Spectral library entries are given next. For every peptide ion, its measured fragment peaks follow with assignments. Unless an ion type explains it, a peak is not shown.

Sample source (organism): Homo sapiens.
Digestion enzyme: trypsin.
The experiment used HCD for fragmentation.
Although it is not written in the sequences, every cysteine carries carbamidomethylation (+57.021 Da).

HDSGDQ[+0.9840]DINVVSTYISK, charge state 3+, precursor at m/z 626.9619
136.075; I=292 (Imm-Y)
147.113; I=76 (y1+)
186.123; I=208 (internal NV-CO)
201.123; I=167 (internal IS)
214.118; I=80 (internal NV)
228.134; I=94 (internal IN)
229.117; I=74 (internal DI)
234.144; I=294 (y2+)
245.076; I=51 (internal DQ[+0.9840])
253.092; I=298 (b2+)
265.117; I=67 (internal TY)
334.139; I=202 (internal STY-H2O)
347.228; I=169 (y3+)
352.150; I=106 (internal STY)
451.217; I=54 (internal VSTY)
465.235; I=91 (internal STYI)
510.292; I=121 (y4+)
512.172; I=161 (b5+)
611.339; I=111 (y5+)
641.214; I=167 (b6+)
698.371; I=432 (y6+)
738.231; I=133 (b7-H2O+)
756.241; I=1000 (b7+)
797.439; I=484 (y7+)
869.323; I=216 (b8+)
896.509; I=104 (y8+)
983.367; I=395 (b9+)
1010.553; I=83 (y9+)
1082.439; I=62 (b10+)
Conf.: 99%

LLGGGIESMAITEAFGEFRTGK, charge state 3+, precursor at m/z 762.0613
120.081; I=141 (Imm-F)
129.103; I=126 (y1-H2O+)
199.181; I=1000 (a2+)
227.176; I=308 (b2+)
285.157; I=120 (internal LGGG)
370.245; I=74 (a5+)
398.244; I=81 (b5+)
608.354; I=129 (y5+)
713.873; I=57 (y13++)
737.396; I=74 (y6+)
779.398; I=58 (y14++)
794.419; I=292 (y7+)
822.910; I=169 (y15++)
887.431; I=312 (y16++)
941.487; I=276 (y8+)
972.484; I=55 (y18++)
972.985; I=80 (y18++ isotope)
1000.994; I=89 (y19++)
1012.522; I=283 (y9+)
1020.503; I=60 (y20-H2O++)
1029.507; I=893 (y20++)
1086.051; I=95 (y21++)
1141.565; I=171 (y10+)
1242.616; I=459 (y11+)
1355.703; I=175 (y12+)
1426.742; I=190 (y13+)
1644.805; I=64 (y15+)
Conf.: 99%

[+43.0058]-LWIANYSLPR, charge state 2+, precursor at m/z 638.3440
183.149; I=40 (internal LP-CO)
211.143; I=34 (internal LP)
255.146; I=68 (y2-NH3+)
272.173; I=409 (y2+)
300.170; I=230 (internal WI)
343.176; I=479 (b2+)
371.205; I=28 (internal WIA)
385.255; I=103 (y3+)
456.260; I=168 (b3+)
472.288; I=155 (y4+)
527.296; I=54 (b4+)
635.347; I=135 (y5+)
732.370; I=26 (y6-NH3+)
749.391; I=379 (y6+)
803.401; I=64 (y7-NH3+)
820.429; I=1000 (y7+)
916.483; I=33 (y8-NH3+)
933.512; I=539 (y8+)
1119.591; I=127 (y9+)
Conf.: 99%

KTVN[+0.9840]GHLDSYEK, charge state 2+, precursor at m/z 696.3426
129.102; I=1000 (y1-H2O+)
130.086; I=112 (y1-NH3+)
136.075; I=69 (Imm-Y)
147.113; I=161 (y1+)
173.129; I=334 (internal TV-CO)
195.088; I=59 (internal GH)
201.123; I=71 (internal TV)
230.150; I=60 (b2+)
258.145; I=140 (y2-H2O+)
276.156; I=67 (y2+)
329.219; I=126 (b3+)
444.245; I=325 (b4+)
526.250; I=466 (y4+)
641.277; I=104 (y5+)
754.362; I=162 (y6+)
848.422; I=90 (b8-H2O+)
948.442; I=672 (y8+)
1046.448; I=95 (y9-NH3+)
1063.466; I=743 (y9+)
1116.548; I=91 (b10+)
1162.547; I=128 (y10+)
1245.578; I=123 (b11+)
Conf.: 99%